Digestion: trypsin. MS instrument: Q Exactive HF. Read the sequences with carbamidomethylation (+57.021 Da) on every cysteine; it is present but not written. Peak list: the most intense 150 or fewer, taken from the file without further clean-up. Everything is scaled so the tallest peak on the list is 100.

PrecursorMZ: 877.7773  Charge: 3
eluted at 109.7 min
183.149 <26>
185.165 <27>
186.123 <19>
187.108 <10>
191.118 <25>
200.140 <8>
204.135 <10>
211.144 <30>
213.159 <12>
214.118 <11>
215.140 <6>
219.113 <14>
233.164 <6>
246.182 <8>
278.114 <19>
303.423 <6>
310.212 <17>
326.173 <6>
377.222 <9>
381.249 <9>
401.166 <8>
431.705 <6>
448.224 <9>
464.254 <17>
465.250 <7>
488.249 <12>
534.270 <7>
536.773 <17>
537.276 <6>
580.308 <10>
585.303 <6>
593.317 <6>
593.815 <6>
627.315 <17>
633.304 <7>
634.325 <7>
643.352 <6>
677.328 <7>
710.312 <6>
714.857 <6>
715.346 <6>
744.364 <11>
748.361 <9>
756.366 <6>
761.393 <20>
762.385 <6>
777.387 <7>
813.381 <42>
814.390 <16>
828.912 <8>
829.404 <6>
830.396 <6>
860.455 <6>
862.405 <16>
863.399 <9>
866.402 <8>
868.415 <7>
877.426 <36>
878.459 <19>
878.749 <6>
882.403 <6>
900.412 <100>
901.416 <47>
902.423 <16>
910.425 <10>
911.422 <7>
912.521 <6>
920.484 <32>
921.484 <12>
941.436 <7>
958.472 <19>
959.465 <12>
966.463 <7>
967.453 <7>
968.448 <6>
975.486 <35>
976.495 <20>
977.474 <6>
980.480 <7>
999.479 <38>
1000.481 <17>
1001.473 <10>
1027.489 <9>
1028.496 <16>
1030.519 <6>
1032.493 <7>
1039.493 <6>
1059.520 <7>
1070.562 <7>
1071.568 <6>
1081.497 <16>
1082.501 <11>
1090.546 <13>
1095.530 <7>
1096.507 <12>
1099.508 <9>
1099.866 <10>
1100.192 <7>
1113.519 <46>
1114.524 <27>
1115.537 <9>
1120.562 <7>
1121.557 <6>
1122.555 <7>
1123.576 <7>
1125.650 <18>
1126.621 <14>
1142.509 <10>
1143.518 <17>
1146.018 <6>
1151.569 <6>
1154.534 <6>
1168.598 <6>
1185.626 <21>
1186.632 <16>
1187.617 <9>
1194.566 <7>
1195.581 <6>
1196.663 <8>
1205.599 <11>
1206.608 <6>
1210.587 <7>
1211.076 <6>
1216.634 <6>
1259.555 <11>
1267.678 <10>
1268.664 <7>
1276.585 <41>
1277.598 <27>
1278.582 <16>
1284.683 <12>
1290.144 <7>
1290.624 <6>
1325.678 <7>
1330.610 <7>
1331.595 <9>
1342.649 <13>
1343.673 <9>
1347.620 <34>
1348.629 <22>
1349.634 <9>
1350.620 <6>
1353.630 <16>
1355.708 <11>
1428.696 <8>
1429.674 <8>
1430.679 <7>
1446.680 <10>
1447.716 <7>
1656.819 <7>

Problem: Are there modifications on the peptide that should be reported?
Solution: Negative.

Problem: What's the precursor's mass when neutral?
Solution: The calculation (m/z − 1.00728) × 3 returns 2630.310 Da.

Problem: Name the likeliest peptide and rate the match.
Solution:
  DVKNQYNLPLVAYNVSGEYSMVK [high, 99%]

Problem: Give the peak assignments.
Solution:
246.18,y2 +VK
377.22,y3 +M
464.25,y4 +S
627.32,y5 +Y
756.37,y6 +E
813.38,y7 +G
900.41,y8 +S
999.48,y9 +V
1113.52,y10 +N
1276.59,y11 +Y
1347.62,y12 +A
1446.68,y13 +V
1656.82,y15 +PL
828.91,y15++
585.30,b5
748.36,b6 +Y
862.41,b7 +N
431.71,b7++
975.49,b8 +L
488.25,b8++
536.77,b9++ +P
1185.63,b10 +L
593.32,b10++
1284.68,b11 +V
1355.71,b12 +A
882.40,y8-H2O
1096.51,y10-NH3
1259.56,y11-NH3
1330.61,y12-NH3
1428.70,y13-H2O
1429.67,y13-NH3
715.35,y13-NH3++
326.17,b3-NH3
958.47,b8-NH3
1168.60,b10-NH3
1267.68,b11-NH3
187.11,a2
183.15,int LP-CO
185.17,int LV-CO
186.12,int NV-CO
211.14,int LP
213.16,int LV
214.12,int NV
278.11,int YN
310.21,int PLV
381.25,int PLVA
534.27,int KNQY
537.28,b9++ M+1
593.82,b10++ M+1
814.39,y7 M+1
901.42,y8 M+1
902.42,y8 M+2
976.50,b8 M+1
1000.48,y9 M+1
1114.52,y10 M+1
1115.54,y10 M+2
1186.63,b10 M+1
1277.60,y11 M+1
1348.63,y12 M+1
1349.63,y12 M+2
1430.68,y13-NH3 M+1

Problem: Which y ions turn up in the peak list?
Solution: y2, y3, y4, y5, y6, y7, y8, y9, y10, y11, y12, y13 and y15.

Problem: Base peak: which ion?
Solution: At m/z 900.412 the ion is y8, which denotes the last 8 residues (SGEYSMVK), charge 1+.

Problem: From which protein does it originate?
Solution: Delta-aminolevulinic acid dehydratase (BATR1942_11835, A0ABN3ZBG2), residues 259 to 281.